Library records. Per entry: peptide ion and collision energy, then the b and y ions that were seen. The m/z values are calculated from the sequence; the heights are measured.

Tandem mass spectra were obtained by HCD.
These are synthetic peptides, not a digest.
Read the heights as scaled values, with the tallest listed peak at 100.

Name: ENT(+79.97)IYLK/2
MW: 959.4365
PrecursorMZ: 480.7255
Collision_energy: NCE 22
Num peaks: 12
147.113 54 y1
244.093 6 b2
260.197 39 y2
416.204 4 y6++
423.260 100 y3
425.107 4 b3
536.344 13 y4
538.191 2 b4
701.254 2 b5
717.358 9 y5
814.338 1 b6
831.401 4 y6

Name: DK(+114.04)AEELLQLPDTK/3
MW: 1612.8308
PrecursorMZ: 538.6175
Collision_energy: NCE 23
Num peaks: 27
147.113 2 y1
230.624 4 y4++
248.160 13 y2
287.166 5 y5++
344.151 2 b5++
351.195 11 y6++
358.172 4 b2
363.187 2 y3
400.693 12 b6++
407.737 15 y7++
429.209 3 b3
457.235 18 b7++
460.240 64 y4
464.279 2 y8++
521.264 18 b8++
558.252 3 b4
573.324 51 y5
577.806 7 b9++
628.840 1 y11++
687.294 30 b5
701.383 84 y6
800.378 100 b6
814.467 18 y7
913.463 21 b7
927.551 2 y8
1041.521 17 b8
1154.605 2 b9

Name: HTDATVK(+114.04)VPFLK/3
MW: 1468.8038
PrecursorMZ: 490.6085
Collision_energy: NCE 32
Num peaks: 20
147.113 13 y1
239.114 11 b2
252.663 3 y4++
260.197 19 y2
302.197 1 y5++
354.141 7 b3
407.265 10 y3
423.266 6 y6++
425.178 12 b4
434.220 5 b7++
472.800 3 y7++
504.318 100 y4
526.226 26 b5
603.386 37 y5
605.814 1 b10++
625.294 23 b6
845.524 17 y6
867.432 5 b7
944.593 2 y7
966.500 1 b8

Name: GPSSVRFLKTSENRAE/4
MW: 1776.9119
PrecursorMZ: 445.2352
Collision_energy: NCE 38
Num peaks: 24
148.060 19 y1
155.081 26 b2
219.098 5 y2
242.114 1 b3
353.162 3 y6++
375.199 11 y3
403.686 1 y7++
467.733 4 y8++
483.932 2 y12+++
486.785 1 b9++
489.242 75 y4
512.943 3 y13+++
524.275 3 y9++
541.953 20 y14+++
618.284 46 y5
675.860 3 y11++
705.316 100 y6
725.394 9 y12++
768.910 9 y13++
806.364 72 y7
812.426 10 y14++
934.459 9 y8
1047.543 1 y9
1194.611 1 y10

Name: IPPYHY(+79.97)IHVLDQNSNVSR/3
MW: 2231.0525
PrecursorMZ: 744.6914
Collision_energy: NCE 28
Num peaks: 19
175.119 5 y1
211.144 24 b2
262.151 2 y2
551.250 12 b8++
562.294 2 y5
600.784 16 b9++
634.821 2 y11++
676.337 7 y6
804.396 17 y7
812.878 7 y13++
881.407 19 y14++
919.423 19 y8
962.939 10 y15++
964.433 2 b7
1011.465 100 y16++
1032.507 28 y9
1059.991 9 y17++
1131.575 10 y10
1268.634 5 y11

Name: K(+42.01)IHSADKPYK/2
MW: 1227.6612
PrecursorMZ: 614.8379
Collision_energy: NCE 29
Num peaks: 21
147.113 17 y1
284.197 20 b2
310.176 14 y2
407.229 51 y3
421.256 35 b3
460.253 8 b8++
473.243 100 y8++
508.288 11 b4
529.785 15 y9++
535.324 50 y4
541.785 24 b9++
579.325 6 b5
650.351 3 y5
694.352 53 b6
721.388 14 y6
808.420 47 y7
822.447 37 b7
919.500 3 b8
945.479 68 y8
1058.563 3 y9
1082.563 17 b9

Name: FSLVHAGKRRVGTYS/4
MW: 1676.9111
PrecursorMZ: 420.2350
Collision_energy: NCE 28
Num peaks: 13
106.050 5 y1
235.108 4 b2
292.663 1 b5++
411.227 23 y11+++
420.740 5 b8++
444.249 23 y12+++
481.944 25 y13+++
510.955 100 y14+++
512.288 6 y9++
547.807 22 y10++
616.336 49 y11++
665.871 51 y12++
722.413 2 y13++

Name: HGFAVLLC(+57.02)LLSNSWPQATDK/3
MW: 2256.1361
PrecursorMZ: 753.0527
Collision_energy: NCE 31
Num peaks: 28
147.113 9 y1
195.088 5 b2
262.140 7 y2
313.176 3 b6++
330.172 7 y6++
342.156 2 b3
363.187 11 y3
369.719 16 b7++
413.193 5 b4
423.211 3 y7++
434.225 15 y4
449.734 11 b8++
506.276 5 b9++
512.262 24 b5
562.283 3 y5
606.334 2 b11++
625.346 42 b6
659.336 100 y6
706.871 7 b13++
738.430 37 b7
845.415 20 y7
898.460 40 b8
932.447 18 y8
1011.544 31 b9
1046.490 15 y9
1124.629 9 b10
1133.522 30 y10
1246.606 10 y11

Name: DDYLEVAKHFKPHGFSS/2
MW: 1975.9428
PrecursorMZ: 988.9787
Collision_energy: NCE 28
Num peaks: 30
193.082 3 y2
231.061 6 b2
394.124 42 b3
507.209 29 b4
534.231 13 y5
621.823 5 y11++
631.283 100 y6
636.251 44 b5
671.357 13 y12++
735.320 22 b6
735.878 14 y13++
759.378 30 y7
790.896 47 b13++
792.420 16 y14++
806.357 11 b7
819.407 21 b14++
873.952 43 y15++
892.941 49 b15++
906.447 23 y8
931.465 22 y16++
934.452 4 b8
936.457 36 b16++
1043.506 50 y9
1071.510 3 b9
1171.601 24 y10
1218.579 20 b10
1242.638 23 y11
1341.706 10 y12
1346.674 30 b11
1470.749 3 y13